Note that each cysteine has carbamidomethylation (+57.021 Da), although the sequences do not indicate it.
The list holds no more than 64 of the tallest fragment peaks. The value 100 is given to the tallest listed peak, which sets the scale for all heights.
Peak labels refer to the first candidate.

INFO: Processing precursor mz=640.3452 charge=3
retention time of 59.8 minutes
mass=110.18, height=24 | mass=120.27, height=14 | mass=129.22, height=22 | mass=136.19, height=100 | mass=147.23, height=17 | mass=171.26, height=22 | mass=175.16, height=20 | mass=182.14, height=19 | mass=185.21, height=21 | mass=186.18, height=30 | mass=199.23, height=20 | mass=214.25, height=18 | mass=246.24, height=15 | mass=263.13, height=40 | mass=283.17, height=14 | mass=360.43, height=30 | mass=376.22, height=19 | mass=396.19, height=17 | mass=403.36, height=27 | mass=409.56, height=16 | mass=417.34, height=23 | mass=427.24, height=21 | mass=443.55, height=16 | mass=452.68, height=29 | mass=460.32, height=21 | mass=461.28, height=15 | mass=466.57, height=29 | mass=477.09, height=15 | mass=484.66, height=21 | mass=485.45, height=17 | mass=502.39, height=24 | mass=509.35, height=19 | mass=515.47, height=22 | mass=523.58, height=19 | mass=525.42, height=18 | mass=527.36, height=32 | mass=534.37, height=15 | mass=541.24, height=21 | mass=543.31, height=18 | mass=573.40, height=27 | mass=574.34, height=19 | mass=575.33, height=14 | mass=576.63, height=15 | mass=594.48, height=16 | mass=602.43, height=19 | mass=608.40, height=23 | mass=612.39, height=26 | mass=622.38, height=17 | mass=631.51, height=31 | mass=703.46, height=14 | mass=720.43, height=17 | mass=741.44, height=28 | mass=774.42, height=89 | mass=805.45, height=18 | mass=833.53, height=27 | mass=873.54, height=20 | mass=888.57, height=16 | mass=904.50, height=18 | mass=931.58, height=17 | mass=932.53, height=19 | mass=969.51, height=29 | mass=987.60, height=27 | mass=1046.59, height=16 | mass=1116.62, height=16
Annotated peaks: y1 (147.23), y2 (246.24), y3 (360.43), y5 (602.43), y7 (774.42), y8 (873.54), y9 (987.60), b6 (720.43), b7 (833.53), b7^2+ (417.34), b8 (932.53), b9 (1046.59), y1-18 (129.22), b6-17 (703.46), b10^2+ or b5-18 (573.40), immonium H (110.18)
Putative IDs:
1. [Acetyl]-VKHPSEIVNVGDEINVK, probability 75%
2. something else, probability 25%

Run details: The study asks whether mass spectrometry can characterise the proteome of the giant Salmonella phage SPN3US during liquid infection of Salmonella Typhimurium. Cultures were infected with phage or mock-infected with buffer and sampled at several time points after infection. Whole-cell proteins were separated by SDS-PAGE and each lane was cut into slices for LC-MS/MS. Sample details: organism: Salmonella enterica serovar Typhimurium; material: cells; medium: M9CA medium with glucose. The sample was digested using trypsin. Recorded on Orbitrap Fusion Lumos. Expect fragment mass errors of up to 0.5 m/z.